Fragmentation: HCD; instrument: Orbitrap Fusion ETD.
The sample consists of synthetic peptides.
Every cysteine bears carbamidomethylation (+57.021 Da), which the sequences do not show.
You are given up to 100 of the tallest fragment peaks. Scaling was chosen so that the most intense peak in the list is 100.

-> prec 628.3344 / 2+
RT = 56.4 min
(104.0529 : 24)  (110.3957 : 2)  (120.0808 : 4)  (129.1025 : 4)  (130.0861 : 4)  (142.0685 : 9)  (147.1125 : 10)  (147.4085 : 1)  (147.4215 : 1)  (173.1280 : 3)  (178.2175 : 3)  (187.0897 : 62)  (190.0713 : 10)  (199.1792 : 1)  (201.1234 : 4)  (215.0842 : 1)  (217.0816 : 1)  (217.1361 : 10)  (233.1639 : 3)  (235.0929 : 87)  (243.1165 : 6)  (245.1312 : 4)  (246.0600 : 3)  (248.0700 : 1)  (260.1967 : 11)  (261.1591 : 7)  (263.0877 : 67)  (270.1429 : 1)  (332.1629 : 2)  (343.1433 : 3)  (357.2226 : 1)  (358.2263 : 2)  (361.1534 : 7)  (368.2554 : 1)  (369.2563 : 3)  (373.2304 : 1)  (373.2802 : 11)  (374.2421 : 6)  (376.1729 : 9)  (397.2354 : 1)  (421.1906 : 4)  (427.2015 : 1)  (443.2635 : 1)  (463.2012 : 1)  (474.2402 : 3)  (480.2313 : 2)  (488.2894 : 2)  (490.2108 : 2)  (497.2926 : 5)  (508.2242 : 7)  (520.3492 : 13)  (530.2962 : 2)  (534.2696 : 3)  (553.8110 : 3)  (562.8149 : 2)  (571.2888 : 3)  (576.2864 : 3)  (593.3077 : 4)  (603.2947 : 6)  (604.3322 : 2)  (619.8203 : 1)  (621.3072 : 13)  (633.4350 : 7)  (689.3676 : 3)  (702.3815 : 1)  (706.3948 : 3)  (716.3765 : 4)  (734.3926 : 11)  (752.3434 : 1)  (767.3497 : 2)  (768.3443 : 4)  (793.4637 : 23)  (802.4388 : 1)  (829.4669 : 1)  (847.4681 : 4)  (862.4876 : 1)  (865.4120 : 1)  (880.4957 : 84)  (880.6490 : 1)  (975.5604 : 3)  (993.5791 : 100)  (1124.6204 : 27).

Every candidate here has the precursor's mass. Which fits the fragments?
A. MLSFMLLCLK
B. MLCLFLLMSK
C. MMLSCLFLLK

MMLSCLFLLK, listed as C. How many b and y ions match? 6 for A, 4 for B and 15 for C.

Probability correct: 99%
Fragment matches: y8 at 993.5791; a2 at 235.0929; y7 at 880.4957; b2 at 263.0877; y9 at 1124.6204; imm. M at 104.0529; y6 at 793.4637; y4 at 520.3492; y3 at 373.2802; y2 at 260.1967; y1 at 147.1125; internal ML-CO at 217.1361; b3 at 376.1729; y5 at 633.4350; internal LF at 261.1591; internal SCLF at 508.2242; internal LSC at 361.1534; internal LFL at 374.2421; y8(2+) at 497.2926; imm. F at 120.0808; y1-NH3 at 130.0861; y1-H2O at 129.1025; internal ML at 245.1312; internal CLF at 421.1906; internal LS at 201.1234; internal LF-CO at 233.1639; internal LS-CO at 173.1280; y8-H2O at 975.5604; internal LSCL at 474.2402; internal CLFL at 534.2696; internal LSC-H2O at 343.1433; y9-H2O(2+) at 553.8110; internal MLS at 332.1629; y9(2+) at 562.8149; y8-H2O(2+) at 488.2894; b4 at 463.2012; y7-H2O at 862.4876; y6(2+) at 397.2354; internal SC at 248.0700; precursor-NH3(2+) at 619.8203